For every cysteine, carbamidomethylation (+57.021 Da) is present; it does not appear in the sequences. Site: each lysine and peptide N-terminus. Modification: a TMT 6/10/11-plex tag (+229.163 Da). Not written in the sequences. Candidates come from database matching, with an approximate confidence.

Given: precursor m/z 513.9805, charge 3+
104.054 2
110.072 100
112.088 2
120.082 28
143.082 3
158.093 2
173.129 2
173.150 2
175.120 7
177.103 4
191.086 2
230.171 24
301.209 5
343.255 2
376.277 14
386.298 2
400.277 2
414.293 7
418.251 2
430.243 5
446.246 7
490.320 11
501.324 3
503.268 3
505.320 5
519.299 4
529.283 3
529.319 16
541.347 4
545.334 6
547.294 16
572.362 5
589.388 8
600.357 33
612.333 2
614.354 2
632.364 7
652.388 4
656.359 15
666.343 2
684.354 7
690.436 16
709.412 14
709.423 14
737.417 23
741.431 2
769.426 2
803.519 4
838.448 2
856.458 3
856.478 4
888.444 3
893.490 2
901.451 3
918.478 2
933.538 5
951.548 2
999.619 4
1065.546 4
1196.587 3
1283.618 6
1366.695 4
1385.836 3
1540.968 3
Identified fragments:
376.277	y1 +K
490.320	y2 +N
589.388	y3 +V
690.436	y4 +T
803.519	y5 +I
343.255	b1 +L
400.277	b2 +G
529.319	b3 +E
600.357	b4 +A
737.417	b5 +H
951.548	b7 +IT
572.362	y3-NH3
933.538	b7-H2O
501.324	a3
709.423	a5
110.072	H immonium
230.171	cleaved tag
Candidates, best first:
* LGEAHITVNK, probability 99%
Chemical formula: C63[13C]8H120N16[15N]2O19
Calculated mass: 1538.9186 Da
Intensity explained: 56%
Backbone bonds with an ion: 9 of 9
Protein match: Serine hydroxymethyltransferase (glyA, Q0K7W0)
Protein positions: 335-344
Precursor neutral mass: 1538.920 Da
Termini: one end was not made by the enzyme

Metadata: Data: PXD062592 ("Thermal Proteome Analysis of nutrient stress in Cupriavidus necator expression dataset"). The specimen is from Cupriavidus necator H16. Sample conditions: strain: H16; material: cells. Protease for the digest: trypsin. Note that the instrument was Q Exactive. Where isotope peaks gave a fragment's charge, it was converted to its singly charged m/z.